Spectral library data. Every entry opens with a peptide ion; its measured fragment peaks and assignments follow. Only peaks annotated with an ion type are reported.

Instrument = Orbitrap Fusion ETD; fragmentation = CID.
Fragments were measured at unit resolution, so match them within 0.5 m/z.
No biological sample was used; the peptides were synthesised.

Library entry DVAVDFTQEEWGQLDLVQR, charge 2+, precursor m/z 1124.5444
m/z 1946.6 intensity 10 id b(17)+ isotope
m/z 1945.7 intensity 27 id b(17)+
m/z 1863.8 intensity 11 id y(15)+
m/z 1847.6 intensity 16 id b(16)+ isotope
m/z 1846.7 intensity 24 id b(16)+
m/z 1734.7 intensity 8 id b(15)+ isotope
m/z 1733.7 intensity 12 id b(15)+
m/z 1619.7 intensity 9 id b(14)+ isotope
m/z 1618.7 intensity 34 id b(14)+
m/z 1601.8 intensity 19 id y(13)+
m/z 1505.6 intensity 27 id b(13)+
m/z 1500.7 intensity 17 id y(12)+
m/z 1377.6 intensity 14 id b(12)+
m/z 1373.6 intensity 9 id y(11)+ isotope
m/z 1372.6 intensity 29 id y(11)+
m/z 1321.5 intensity 10 id b(11)+ isotope
m/z 1320.4 intensity 44 id b(11)+
m/z 1302.6 intensity 9 id b(11)-H2O+
m/z 1244.6 intensity 10 id y(10)+ isotope
m/z 1243.6 intensity 38 id y(10)+
m/z 1114.6 intensity 57 id y(9)+
m/z 1106.5 intensity 55 id a(10)+
m/z 1017.7 intensity 22 id y(17)++
m/z 1005.4 intensity 22 id b(9)+
m/z 929.5 intensity 21 id y(8)+ isotope
m/z 928.5 intensity 100 id y(8)+
m/z 871.4 intensity 32 id y(7)+
m/z 858.5 intensity 8 id b(8)-H2O+
m/z 744.5 intensity 8 id y(6)+ isotope
m/z 743.4 intensity 44 id y(6)+
m/z 630.4 intensity 42 id y(5)+
m/z 515.4 intensity 32 id y(4)+
m/z 402.2 intensity 15 id y(3)+
Confidence: very high

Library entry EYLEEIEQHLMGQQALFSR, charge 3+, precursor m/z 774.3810
m/z 1397.6 intensity 17 id b(11)-H2O+
m/z 1133.6 intensity 15 id y(10)-NH3+
m/z 1037.6 intensity 23 id y(9)+
m/z 1030.7 intensity 26 id b(17)++
m/z 1015.2 intensity 49 id y(17)++
m/z 958.6 intensity 73 id y(16)++
m/z 957.0 intensity 46 id b(16)++
m/z 948.0 intensity 31 id b(16)-H2O++
m/z 907.5 intensity 44 id y(8)+ isotope
m/z 906.5 intensity 100 id y(8)+
m/z 900.5 intensity 41 id b(15)++
m/z 894.1 intensity 68 id y(15)++
m/z 891.5 intensity 81 id b(15)-H2O++
m/z 864.8 intensity 20 id b(14)++
m/z 856.1 intensity 26 id b(14)-H2O++
m/z 829.6 intensity 45 id y(14)++
m/z 800.9 intensity 17 id b(13)++
m/z 759.3 intensity 19 id b(6)-H2O+
m/z 721.4 intensity 40 id y(6)+
m/z 708.5 intensity 53 id y(12)++ or b(11)++
m/z 699.5 intensity 36 id b(11)-H2O++ or y(12)-H2O++
m/z 646.3 intensity 21 id b(5)-H2O+
m/z 642.7 intensity 36 id b(10)++
m/z 594.3 intensity 18 id y(5)+ isotope
m/z 593.3 intensity 62 id y(5)+
m/z 586.4 intensity 19 id b(9)++
m/z 577.4 intensity 20 id b(9)-H2O++
m/z 522.2 intensity 52 id y(4)+
m/z 517.3 intensity 17 id b(4)-H2O+
m/z 409.2 intensity 41 id y(3)+
Confidence: very high

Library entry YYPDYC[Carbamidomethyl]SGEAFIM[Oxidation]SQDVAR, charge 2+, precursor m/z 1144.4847
m/z 1750.7 intensity 2 id y(15)+ isotope
m/z 1749.6 intensity 2 id y(15)+
m/z 1587.6 intensity 5 id y(14)+ isotope
m/z 1586.6 intensity 5 id y(14)+
m/z 1467.5 intensity 3 id b(12)+ isotope
m/z 1466.6 intensity 4 id b(12)+
m/z 1427.6 intensity 4 id y(13)+ isotope
m/z 1426.6 intensity 5 id y(13)+
m/z 1354.4 intensity 2 id b(11)+ isotope
m/z 1353.4 intensity 3 id b(11)+
m/z 1340.6 intensity 3 id y(12)+ isotope
m/z 1339.6 intensity 4 id y(12)+
m/z 1283.6 intensity 1 id y(11)+ isotope
m/z 1282.6 intensity 2 id y(11)+
m/z 1206.4 intensity 2 id b(10)+
m/z 1154.5 intensity 3 id y(10)+ isotope
m/z 1153.5 intensity 4 id y(10)+
m/z 1117.4 intensity 2 id b(9)-H2O+
m/z 1083.4 intensity 5 id y(9)+ isotope
m/z 1082.4 intensity 9 id y(9)+
m/z 1063.2 intensity 3 id y(18)++
m/z 981.7 intensity 100 id y(17)++
m/z 936.4 intensity 3 id y(8)+ isotope
m/z 935.4 intensity 8 id y(8)+
m/z 875.5 intensity 2 id y(15)++
m/z 862.4 intensity 2 id b(6)+
m/z 823.3 intensity 4 id y(7)+ isotope
m/z 822.3 intensity 9 id y(7)+
m/z 676.4 intensity 2 id y(6)+ isotope
m/z 675.3 intensity 6 id y(6)+
m/z 588.3 intensity 1 id y(5)+
Confidence: very high

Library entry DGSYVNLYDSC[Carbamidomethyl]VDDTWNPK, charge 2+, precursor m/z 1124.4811
m/z 1727.7 intensity 21 id y(14)+ isotope
m/z 1726.7 intensity 41 id y(14)+
m/z 1612.7 intensity 24 id y(13)+
m/z 1500.5 intensity 24 id y(12)+ isotope
m/z 1499.5 intensity 100 id y(12)+
m/z 1488.6 intensity 8 id b(13)+
m/z 1337.5 intensity 17 id y(11)+ isotope
m/z 1336.5 intensity 73 id y(11)+
m/z 1274.6 intensity 12 id b(11)+
m/z 1222.6 intensity 9 id y(10)+ isotope
m/z 1221.5 intensity 44 id y(10)+
m/z 1134.5 intensity 11 id y(9)+
m/z 1115.2 intensity 27 id prec-H2O++
m/z 1028.3 intensity 8 id b(9)+ isotope
m/z 1027.4 intensity 11 id b(9)+
m/z 1009.4 intensity 7 id b(9)-H2O+
m/z 974.6 intensity 19 id y(8)+
m/z 912.4 intensity 15 id b(8)+
m/z 895.4 intensity 14 id b(8)-NH3+
m/z 894.5 intensity 9 id b(8)-H2O+
m/z 875.4 intensity 26 id y(7)+
m/z 760.4 intensity 15 id y(6)+
m/z 749.3 intensity 19 id b(7)+
m/z 732.3 intensity 16 id b(7)-NH3+
m/z 731.4 intensity 10 id b(7)-H2O+
m/z 645.3 intensity 11 id y(5)+
m/z 619.3 intensity 11 id b(6)-NH3+
m/z 544.3 intensity 9 id y(4)+
Confidence: very high